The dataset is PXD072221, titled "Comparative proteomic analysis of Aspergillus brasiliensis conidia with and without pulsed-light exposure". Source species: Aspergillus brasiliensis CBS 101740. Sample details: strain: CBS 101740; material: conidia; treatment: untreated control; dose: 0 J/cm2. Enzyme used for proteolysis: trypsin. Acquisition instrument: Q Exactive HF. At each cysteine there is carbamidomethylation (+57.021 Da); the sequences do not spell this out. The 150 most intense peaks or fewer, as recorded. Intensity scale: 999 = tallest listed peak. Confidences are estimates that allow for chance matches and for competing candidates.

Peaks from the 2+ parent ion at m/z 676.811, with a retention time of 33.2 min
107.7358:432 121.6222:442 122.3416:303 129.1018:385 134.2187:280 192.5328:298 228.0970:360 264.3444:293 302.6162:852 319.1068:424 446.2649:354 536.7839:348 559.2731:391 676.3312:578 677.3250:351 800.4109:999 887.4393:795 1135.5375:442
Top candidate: GCTFSPQEGLEK - very likely
PTMs: only the fixed ones
Chemical formula: C57H89N15O21S
Cleavages seen: 4 of 11
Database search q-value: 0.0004
Measured neutral mass: 1351.607 Da
Residues whose order the peaks leave open: G1-T3, P6-E8, G9-K12
Matched peaks: y(4) (446.2649), y(7) (800.4109), y(8) (887.4393), b(3) (319.1068), y(1)-18 (129.1018), y(10)-18(2+) (559.2731)